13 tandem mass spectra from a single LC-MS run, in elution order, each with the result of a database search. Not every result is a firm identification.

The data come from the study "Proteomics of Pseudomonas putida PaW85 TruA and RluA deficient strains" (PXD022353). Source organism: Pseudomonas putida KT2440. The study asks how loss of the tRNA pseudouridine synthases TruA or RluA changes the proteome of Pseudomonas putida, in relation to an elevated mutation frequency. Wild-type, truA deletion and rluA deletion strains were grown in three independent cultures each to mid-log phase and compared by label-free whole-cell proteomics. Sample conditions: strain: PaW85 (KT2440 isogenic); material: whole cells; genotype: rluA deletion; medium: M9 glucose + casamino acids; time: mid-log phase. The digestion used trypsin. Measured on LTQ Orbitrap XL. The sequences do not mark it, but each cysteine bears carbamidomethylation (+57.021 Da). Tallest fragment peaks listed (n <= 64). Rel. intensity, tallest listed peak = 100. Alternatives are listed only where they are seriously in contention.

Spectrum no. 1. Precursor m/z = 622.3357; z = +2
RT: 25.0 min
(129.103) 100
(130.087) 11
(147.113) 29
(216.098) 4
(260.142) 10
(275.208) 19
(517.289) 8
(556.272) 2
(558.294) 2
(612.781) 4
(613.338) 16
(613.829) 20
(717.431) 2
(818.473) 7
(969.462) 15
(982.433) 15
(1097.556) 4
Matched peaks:
147.11: y1
275.21: y2
717.43: y6
818.47: y7
517.29: y9^2
969.46: b9
1097.56: b10
129.10: y1-H2O
130.09: y1-NH3
613.34: p-H2O^2
613.83: p-NH3^2
216.10: internal-SQ
Candidate peptides:
* [Gln->pyro-Glu]-QVSQTNKAEKK (good)
Calculated mass: 1242.6568 Da
Measured neutral mass: 1242.657 Da
Order not shown by the fragments: Q1-V2, S3-Q4, N6-E9

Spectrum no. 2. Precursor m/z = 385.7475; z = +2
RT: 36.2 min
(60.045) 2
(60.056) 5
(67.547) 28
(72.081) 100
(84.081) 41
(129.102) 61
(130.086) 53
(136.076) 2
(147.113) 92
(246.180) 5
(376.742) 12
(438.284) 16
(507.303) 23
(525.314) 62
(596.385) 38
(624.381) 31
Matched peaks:
147.11: y1
246.18: y2
438.28: b4
525.31: b5
624.38: b6
129.10: y1-H2O
130.09: y1-NH3
507.30: b5-H2O
596.39: a6
376.74: p-H2O^2
60.05: imm. S
72.08: imm. V
84.08: imm. K-NH3
Candidate peptides:
* RAPLSVK (fair)
Measured neutral mass: 769.480 Da

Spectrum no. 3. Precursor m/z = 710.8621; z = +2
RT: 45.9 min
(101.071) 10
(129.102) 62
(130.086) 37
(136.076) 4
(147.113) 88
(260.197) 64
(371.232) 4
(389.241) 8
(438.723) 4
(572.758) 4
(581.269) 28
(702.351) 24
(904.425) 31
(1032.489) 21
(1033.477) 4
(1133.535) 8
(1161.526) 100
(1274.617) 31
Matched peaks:
147.11: y1
260.20: y2
389.24: y3
904.43: b8
1032.49: b9
1161.53: b10
581.27: b10^2
1274.62: b11
130.09: y1-NH3
371.23: y3-H2O
572.76: b10-NH3^2
129.10: a2
1133.54: a10
702.35: p-NH3^2
101.07: imm. Q
136.08: imm. Y
Candidate peptides:
* GVQRENGYQEIK (good)
Calculated mass: 1419.7106 Da
Measured neutral mass: 1419.710 Da
Order not shown by the fragments: G1-Y8

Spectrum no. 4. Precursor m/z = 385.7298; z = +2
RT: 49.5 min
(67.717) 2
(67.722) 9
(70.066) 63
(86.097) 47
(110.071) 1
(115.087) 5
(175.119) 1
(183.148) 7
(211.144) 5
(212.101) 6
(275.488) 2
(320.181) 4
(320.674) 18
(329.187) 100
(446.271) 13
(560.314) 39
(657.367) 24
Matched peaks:
175.12: y1
446.27: y4
560.31: y5
657.37: y6
329.19: y6^2
211.14: b2
320.18: y6-H2O^2
320.67: y6-NH3^2
183.15: a2
212.10: internal-PN
70.07: imm. P
86.10: imm. L/I
Candidate peptides:
* LPNGTIR (fair)
Measured neutral mass: 769.445 Da

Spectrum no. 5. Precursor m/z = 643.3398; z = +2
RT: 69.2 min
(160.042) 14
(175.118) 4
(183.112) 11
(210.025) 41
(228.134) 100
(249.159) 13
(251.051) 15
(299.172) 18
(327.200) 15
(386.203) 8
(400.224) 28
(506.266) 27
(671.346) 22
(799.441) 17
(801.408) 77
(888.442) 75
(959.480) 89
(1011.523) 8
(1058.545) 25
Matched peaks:
175.12: y1
801.41: y7
888.44: y8
959.48: y9
1058.55: y10
228.13: b3
327.20: b4
Candidate peptides:
* GAVVASPTVEEAR (good)
Calculated mass: 1284.6674 Da
Measured neutral mass: 1284.665 Da
Order not shown by the fragments: G1-V3, P7-A12

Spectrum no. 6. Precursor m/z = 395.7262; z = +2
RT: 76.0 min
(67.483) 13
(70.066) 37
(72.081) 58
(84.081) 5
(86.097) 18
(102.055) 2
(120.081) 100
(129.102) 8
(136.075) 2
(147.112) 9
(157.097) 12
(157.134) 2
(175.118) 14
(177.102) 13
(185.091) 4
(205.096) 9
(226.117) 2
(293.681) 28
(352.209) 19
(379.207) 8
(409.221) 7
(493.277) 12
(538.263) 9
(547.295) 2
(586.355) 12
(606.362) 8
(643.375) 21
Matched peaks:
147.11: y1
586.36: y5
293.68: y5^2
643.38: y6
205.10: b2
129.10: y1-H2O
177.10: a2
226.12: internal-PQ
70.07: imm. P
84.08: imm. K-NH3
86.10: imm. L/I
120.08: imm. F
Candidate peptides:
* FGPQLTK (tentative)
Measured neutral mass: 789.438 Da

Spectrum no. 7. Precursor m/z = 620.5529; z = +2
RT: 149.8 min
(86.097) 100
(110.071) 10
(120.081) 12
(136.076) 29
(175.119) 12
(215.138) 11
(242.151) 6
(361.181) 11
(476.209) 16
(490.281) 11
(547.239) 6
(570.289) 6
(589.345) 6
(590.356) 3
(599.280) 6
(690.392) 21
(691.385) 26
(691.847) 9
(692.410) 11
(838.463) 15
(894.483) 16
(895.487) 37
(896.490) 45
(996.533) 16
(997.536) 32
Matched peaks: no ion series assigned
Candidate peptides: unassigned
Measured neutral mass: 1239.091 Da

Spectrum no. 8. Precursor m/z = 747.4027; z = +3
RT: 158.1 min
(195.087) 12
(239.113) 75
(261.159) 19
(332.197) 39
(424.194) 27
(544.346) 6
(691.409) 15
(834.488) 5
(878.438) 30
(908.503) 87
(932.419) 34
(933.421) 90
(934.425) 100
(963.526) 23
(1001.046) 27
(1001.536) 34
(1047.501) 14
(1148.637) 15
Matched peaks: no ion series assigned
Candidate peptides: no confident match
Measured neutral mass: 2239.186 Da

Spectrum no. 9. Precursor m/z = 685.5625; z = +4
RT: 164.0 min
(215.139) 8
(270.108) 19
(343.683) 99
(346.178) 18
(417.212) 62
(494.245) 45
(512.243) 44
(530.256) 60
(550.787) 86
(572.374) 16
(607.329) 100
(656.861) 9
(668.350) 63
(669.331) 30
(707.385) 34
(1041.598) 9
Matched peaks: no ion series assigned
Candidate peptides: no confident match
Measured neutral mass: 2738.221 Da

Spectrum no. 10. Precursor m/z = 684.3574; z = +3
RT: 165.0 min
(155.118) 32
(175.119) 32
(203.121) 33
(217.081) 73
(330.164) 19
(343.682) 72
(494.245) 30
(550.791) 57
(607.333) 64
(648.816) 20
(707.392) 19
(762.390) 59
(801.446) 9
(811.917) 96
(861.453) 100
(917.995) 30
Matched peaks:
175.12: y1
648.82: y10^2
762.39: y12^2
811.92: y13^2
861.45: y14^2
918.00: y15^2
217.08: b2
330.16: b3
Candidate peptides:
* SEIVVNLPFTREEYAQR (good)
Calculated mass: 2050.0484 Da
Measured neutral mass: 2050.050 Da
Order not shown by the fragments: S1-E2, N6-L7, P8-Q16

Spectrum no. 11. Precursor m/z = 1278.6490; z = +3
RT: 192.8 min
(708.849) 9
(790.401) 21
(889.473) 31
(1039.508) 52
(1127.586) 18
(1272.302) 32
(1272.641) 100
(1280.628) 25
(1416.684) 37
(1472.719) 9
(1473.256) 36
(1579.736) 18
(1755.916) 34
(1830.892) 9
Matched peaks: no ion series assigned
Candidate peptides: no reliable match
Measured neutral mass: 3832.925 Da

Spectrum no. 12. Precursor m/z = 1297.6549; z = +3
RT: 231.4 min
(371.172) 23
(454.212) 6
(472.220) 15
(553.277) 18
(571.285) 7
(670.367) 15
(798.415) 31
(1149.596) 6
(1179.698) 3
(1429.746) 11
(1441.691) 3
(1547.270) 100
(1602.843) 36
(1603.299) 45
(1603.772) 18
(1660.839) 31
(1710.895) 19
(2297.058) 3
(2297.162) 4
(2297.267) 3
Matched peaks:
2297.16: y19
1547.27: y27^2
1660.84: y29^2
371.17: b3
472.22: b4
571.29: b5
798.42: b7
454.21: b4-H2O
553.28: b5-H2O
Candidate peptides:
* CPLTVVQPDADEVVAPQLVYEWSDSLSRPHELLK (speculative)
* CPITVVQPDADEVVAPQLVYEWSDSLSRPHELLK (speculative)
These differ only by I and L, which have the same mass.
Measured neutral mass: 3889.943 Da

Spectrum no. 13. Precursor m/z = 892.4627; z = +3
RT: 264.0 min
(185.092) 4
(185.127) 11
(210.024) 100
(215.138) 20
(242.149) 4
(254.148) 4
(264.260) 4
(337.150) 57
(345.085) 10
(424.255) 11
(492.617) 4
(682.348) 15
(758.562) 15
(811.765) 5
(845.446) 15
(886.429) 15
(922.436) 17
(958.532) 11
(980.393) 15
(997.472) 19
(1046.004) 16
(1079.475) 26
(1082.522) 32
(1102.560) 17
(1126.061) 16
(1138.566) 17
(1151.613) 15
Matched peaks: no ion series assigned
Candidate peptides: unassigned
Measured neutral mass: 2674.366 Da